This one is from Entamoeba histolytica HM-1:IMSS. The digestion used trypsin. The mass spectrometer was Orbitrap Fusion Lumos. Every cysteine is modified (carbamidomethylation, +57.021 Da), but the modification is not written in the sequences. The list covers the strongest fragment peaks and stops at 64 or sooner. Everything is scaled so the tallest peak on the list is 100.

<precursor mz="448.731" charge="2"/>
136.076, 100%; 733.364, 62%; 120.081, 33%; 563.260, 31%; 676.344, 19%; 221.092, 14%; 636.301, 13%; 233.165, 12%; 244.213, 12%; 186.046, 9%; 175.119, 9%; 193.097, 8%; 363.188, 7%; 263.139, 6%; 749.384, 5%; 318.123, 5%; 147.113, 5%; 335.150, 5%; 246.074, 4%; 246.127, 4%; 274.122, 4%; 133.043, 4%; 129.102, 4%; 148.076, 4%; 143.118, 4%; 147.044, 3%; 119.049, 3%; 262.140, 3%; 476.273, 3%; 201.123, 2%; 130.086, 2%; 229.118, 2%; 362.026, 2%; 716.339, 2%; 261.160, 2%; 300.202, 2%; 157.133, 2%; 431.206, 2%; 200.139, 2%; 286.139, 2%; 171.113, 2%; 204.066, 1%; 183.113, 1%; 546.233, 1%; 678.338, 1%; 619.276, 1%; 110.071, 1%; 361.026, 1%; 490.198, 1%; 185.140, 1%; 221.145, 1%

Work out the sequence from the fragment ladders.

The neutral mass calculated from the precursor m/z 448.731 and charge 2+ is 895.447 Da.

For the y series, read from the C-terminus and start from water plus a proton (19.018):
y1 147.113: +128.095 = K
y2 262.140: +115.027 = D
y3 363.188: +101.048 = T
y4 476.273: +113.085 = L/I
y5 636.301: +160.028 = C(+57.02)
y6 749.384: +113.083 = L/I
Subtracting the last y ion from MH+: 147.07 = F

The matched peptide reads FLCITDK and has a calculated mass of 895.447 Da. Telling L from I takes more than these masses.

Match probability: 0.99
Assignments: 120.081 immonium F; 129.102 y1-H2O+; 130.086 y1-NH3+; 133.043 immonium C(cam); 147.113 y1+; 233.165 a2+; 261.160 b2+; 262.140 y2+; 363.188 y3+; 476.273 y4+; 619.276 y5-NH3+; 636.301 y5+; 749.384 y6+